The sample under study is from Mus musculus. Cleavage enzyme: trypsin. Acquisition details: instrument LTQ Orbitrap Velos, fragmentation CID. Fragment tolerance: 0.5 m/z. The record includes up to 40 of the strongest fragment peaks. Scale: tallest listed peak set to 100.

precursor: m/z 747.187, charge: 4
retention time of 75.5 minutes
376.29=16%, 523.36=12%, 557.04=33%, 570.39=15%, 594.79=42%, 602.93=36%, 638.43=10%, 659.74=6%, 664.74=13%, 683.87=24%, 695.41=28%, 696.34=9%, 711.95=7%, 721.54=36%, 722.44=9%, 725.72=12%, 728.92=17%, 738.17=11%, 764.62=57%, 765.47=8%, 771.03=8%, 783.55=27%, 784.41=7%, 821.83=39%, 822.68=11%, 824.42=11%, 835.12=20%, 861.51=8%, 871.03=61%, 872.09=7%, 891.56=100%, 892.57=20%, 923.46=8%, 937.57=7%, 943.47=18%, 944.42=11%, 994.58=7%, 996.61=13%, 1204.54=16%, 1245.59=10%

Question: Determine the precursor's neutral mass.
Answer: Mass (neutral) 2984.719 Da, computed as (m/z − 1.00728) × 4.

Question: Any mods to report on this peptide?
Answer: Yes. Mods: a TMT 6/10/11-plex tag on the N-terminus, a TMT 6/10/11-plex tag on K2 and a TMT 6/10/11-plex tag on K21.

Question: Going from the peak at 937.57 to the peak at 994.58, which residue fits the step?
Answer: The gap is 57.01, which matches glycine (G), residue mass 57.02.

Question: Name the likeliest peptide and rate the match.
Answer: [TMT6plex]-SK[TMT6plex]LNHNAAFVQIPIGLEGDFK[TMT6plex] (99%)

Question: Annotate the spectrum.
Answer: 376.29 y1 | 523.36 y2 | 638.43 y3 | 695.41 y4 | 824.42 y5 | 937.57 y6 | 994.58 y7 | 1204.54 y9 | 602.93 y9++ | 659.74 y10++ | 771.03 b10++ | 835.12 b11++ | 557.04 b11+++ | 891.56 b12++ | 594.79 b12+++ | 996.61 b14++ | 664.74 b14+++ | 683.87 b15+++ | 783.55 b18+++ | 821.83 b19+++ | 871.03 b20+++ | 721.54 b9++ or b16+++ | 696.34 y4 iso1